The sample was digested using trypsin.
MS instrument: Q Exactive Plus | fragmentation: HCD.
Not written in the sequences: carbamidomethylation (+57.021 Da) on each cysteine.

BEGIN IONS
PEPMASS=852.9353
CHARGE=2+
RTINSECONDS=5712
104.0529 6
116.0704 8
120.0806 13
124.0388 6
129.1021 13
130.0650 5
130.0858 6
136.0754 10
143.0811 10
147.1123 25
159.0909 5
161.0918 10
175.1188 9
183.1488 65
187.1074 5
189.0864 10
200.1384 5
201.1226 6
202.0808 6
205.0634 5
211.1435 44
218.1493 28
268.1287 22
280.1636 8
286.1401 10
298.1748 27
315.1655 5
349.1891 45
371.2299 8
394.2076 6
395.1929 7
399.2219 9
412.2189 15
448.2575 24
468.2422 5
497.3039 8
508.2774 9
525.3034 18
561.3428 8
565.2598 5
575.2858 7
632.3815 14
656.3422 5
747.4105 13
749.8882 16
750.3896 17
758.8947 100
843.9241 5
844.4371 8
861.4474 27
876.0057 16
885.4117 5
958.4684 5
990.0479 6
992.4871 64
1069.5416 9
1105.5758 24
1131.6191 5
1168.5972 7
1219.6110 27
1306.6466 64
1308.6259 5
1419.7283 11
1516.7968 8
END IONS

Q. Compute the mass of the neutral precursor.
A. 1703.856 Da, i.e. (m/z − 1.00728) × 2.

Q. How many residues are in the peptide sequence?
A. It has 16 residues.

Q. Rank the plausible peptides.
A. STPLSNLMNDALVMAK
Certainty: very high

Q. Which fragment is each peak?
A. 147.11: y1; 218.15: y2; 349.19: y3; 448.26: y4; 561.34: y5; 632.38: y6; 747.41: y7; 861.45: y8; 992.49: y9; 1105.58: y10; 1219.61: y11; 1306.65: y12; 1419.73: y13; 1516.80: y14; 758.89: y14^2; 189.09: b2; 286.14: b3; 399.22: b4; 958.47: b9; 129.10: y1-H2O; 130.09: y1-NH3; 200.14: y2-H2O; 201.12: y2-NH3; 749.89: y14-H2O^2; 750.39: y14-NH3^2; 268.13: b3-H2O; 468.24: b5-H2O; 161.09: a2; 371.23: a4; 843.92: precursor-H2O^2; 183.15: int(PL-CO); 202.08: int(SN); 211.14: int(PL); 280.16: int(PLS-H2O); 298.17: int(PLS); 315.17: int(LSN); 412.22: int(PLSN); 525.30: int(PLSNL); 656.34: int(PLSNLM); 104.05: Imm-M

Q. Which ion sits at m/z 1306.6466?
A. The annotation at m/z 1306.6466 is y12, which stands for the last 12 residues (SNLMNDALVMAK), charge 1+.

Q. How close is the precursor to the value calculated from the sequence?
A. Against the calculated m/z of 852.9366, the error is -1.5 ppm.

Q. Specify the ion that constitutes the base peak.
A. The peak at m/z 758.8947 is assigned to y14^2, which represents the last 14 residues (PLSNLMNDALVMAK), charge 2+.